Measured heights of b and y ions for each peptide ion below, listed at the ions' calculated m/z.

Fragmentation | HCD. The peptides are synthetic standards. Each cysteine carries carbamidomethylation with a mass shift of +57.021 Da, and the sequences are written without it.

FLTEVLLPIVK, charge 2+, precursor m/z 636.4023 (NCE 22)
147.113 150 y(1)
246.181 70 y(2)
261.160 979 b(2)
359.265 10 y(3)
362.207 310 b(3)
391.281 20 y(7)^2+
456.318 819 y(4)
491.250 230 b(4)
506.326 609 y(9)^2+
562.868 50 y(10)^2+
569.402 609 y(5)
590.318 360 b(5)
682.486 999 y(6)
703.403 270 b(6)
781.555 569 y(7)
816.487 190 b(7)
910.597 320 y(8)
1011.645 999 y(9)
1026.623 20 b(9)
1124.729 30 y(10)
1125.692 50 b(10)

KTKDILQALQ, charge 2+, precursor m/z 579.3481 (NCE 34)
147.076 999 y(1)
230.150 90 b(2)
260.160 350 y(2)
293.682 20 b(5)^2+
331.198 30 y(3)
350.224 100 b(6)^2+
358.245 70 b(3)
414.253 180 b(7)^2+
449.771 689 b(8)^2+
459.256 20 y(4)
473.272 100 b(4)
506.314 220 b(9)^2+
586.356 300 b(5)
699.440 370 b(6)
827.499 330 b(7)
898.536 809 b(8)
1011.620 350 b(9)
1029.594 10 y(9)

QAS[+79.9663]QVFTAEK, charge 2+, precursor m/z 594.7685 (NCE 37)
147.113 679 y(1)
276.155 240 y(2)
347.193 370 y(3)
448.240 500 y(4)
595.309 999 y(5)
694.377 290 y(6)
822.436 50 y(7)

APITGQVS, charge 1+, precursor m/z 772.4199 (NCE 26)
169.097 80 b(2)
282.181 100 b(3)
383.229 280 b(4)
440.250 160 b(5)
491.246 260 y(5)
568.309 659 b(6)
667.377 999 b(7)
701.383 140 y(7)

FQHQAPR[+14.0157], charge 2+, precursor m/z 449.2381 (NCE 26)
189.135 30 y(1)
276.134 180 b(2)
286.187 90 y(2)
311.675 999 y(5)^2+
357.224 160 y(3)
375.704 30 y(6)^2+
413.193 110 b(3)
485.283 340 y(4)
541.252 20 b(4)
622.342 589 y(5)

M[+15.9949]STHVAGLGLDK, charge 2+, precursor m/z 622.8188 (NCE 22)
147.113 467 y(1)
235.075 293 b(2)
262.140 423 y(2)
336.122 76 b(3)
432.245 402 y(4)
455.261 195 y(9)^2+
473.181 348 b(4)
505.785 369 y(10)^2+
545.329 76 y(5)
549.301 87 y(11)^2+
549.766 98 b(11)^2+
572.250 739 b(5)
602.351 413 y(6)
643.287 456 b(6)
673.388 999 y(7)
700.308 119 b(7)
772.456 456 y(8)
813.392 326 b(8)
870.414 163 b(9)
909.515 456 y(9)
983.498 304 b(10)
1010.563 206 y(10)
1097.595 119 y(11)
1098.525 630 b(11)

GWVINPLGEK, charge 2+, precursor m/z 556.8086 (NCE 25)
147.113 10 y(1)
244.108 999 b(2)
333.177 40 y(3)
343.176 330 b(3)
435.258 50 y(8)^2+
456.261 30 b(4)
528.298 10 y(9)^2+
543.314 150 y(5)
657.357 240 y(6)
770.441 420 y(7)
869.509 370 y(8)